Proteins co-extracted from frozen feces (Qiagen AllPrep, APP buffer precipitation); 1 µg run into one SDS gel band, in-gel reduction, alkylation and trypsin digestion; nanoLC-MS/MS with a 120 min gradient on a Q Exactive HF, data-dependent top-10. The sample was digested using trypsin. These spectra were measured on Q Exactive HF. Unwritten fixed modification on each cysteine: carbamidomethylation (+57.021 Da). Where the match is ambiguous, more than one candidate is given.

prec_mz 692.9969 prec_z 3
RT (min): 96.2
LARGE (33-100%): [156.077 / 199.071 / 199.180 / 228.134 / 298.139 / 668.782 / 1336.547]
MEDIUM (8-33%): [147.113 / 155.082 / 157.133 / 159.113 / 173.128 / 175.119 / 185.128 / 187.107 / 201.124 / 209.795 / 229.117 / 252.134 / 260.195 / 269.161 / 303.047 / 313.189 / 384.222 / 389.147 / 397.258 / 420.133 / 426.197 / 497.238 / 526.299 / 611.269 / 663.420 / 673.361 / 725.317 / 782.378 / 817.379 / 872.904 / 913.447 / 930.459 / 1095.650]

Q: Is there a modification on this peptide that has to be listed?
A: None to report.

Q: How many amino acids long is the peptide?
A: It has 17 residues.

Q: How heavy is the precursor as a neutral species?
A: It comes to 2075.969 Da, via (m/z − 1.00728) × 3.

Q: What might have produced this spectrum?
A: ESVQALIDCMQEFEKLH (0.99)

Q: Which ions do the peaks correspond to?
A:
| m/z | ion |
|---|---|
| 156.08 | y1 |
| 1336.55 | y10 |
| 668.78 | y10^2 |
| 228.13 | internal VQ |
| 199.07 | b2-H2O |
| 298.14 | b3-H2O |
| 201.12 | internal ID-CO |
| 913.45 | y7-NH3 |
| 185.13 | internal AL |
| 157.13 | internal AL-CO |
| 497.24 | b5-H2O |
| 673.36 | y5 |
| 269.16 | y2 |
| 526.30 | y4 |
| 187.11 | internal SV |
| 389.15 | internal IDC |
| 817.38 | y13^2 |
| 930.46 | y7 |
| 611.27 | y9^2 |
| 426.20 | b4-H2O |
| 725.32 | y11^2 |
| 872.90 | y14-NH3^2 |
| 397.26 | y3 |
| 159.11 | internal SV-CO |
| 420.13 | internal CMQ |
| 229.12 | internal ID |

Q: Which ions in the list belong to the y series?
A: y1, y2, y3, y4, y5, y7, y9, y10, y11 and y13.